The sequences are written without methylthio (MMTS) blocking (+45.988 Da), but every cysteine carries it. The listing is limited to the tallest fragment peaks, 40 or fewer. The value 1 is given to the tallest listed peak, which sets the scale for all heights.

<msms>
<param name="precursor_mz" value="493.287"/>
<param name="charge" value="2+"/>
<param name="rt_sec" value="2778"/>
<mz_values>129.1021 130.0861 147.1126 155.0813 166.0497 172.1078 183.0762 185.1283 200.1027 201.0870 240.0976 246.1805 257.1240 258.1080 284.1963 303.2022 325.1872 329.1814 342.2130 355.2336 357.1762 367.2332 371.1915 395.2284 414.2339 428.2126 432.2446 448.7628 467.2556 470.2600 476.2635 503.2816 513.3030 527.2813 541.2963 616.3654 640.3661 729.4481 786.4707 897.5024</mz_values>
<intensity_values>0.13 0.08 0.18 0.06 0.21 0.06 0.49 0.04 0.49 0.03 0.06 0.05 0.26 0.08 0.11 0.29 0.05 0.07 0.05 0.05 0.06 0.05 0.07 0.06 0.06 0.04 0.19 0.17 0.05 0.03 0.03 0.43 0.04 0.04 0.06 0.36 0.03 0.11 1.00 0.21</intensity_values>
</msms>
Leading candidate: AQGLIAEGVK, probability 0.99
PTMs: none | Molecular formula: C43H76N12O14 | Monoisotopic mass: 984.5604 Da | Share of listed intensity explained: 85% | Backbone bonds with an ion: 8 of 9 | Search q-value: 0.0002 | Source protein: RuBisCO large subunit-binding protein subunit beta, chloroplastic (AXG93_3040s1370, A0A176VZV5) | Protein positions: 164-173
Peak assignments: 129.1021 y1-H2O; 130.0861 y1-NH3; 147.1126 y1; 172.1078 a2; 183.0762 b2-NH3; 185.1283 int(IA); 200.1027 b2; 201.0870 int(AE); 240.0976 b3-NH3; 246.1805 y2; 257.1240 b3; 258.1080 int(AEG); 284.1963 int(GLI); 303.2022 y3; 355.2336 int(GLIA); 357.1762 int(AEGV); 371.1915 int(IAEG); 414.2339 y4-H2O; 432.2446 y4; 448.7628 y9-H2O 2+; 503.2816 y5; 616.3654 y6; 729.4481 y7; 786.4707 y8; 897.5024 y9-NH3

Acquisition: The analysed material came from Marchantia polymorpha. Digested with trypsin. How were the spectra acquired? On Orbitrap Exploris 480, using HCD.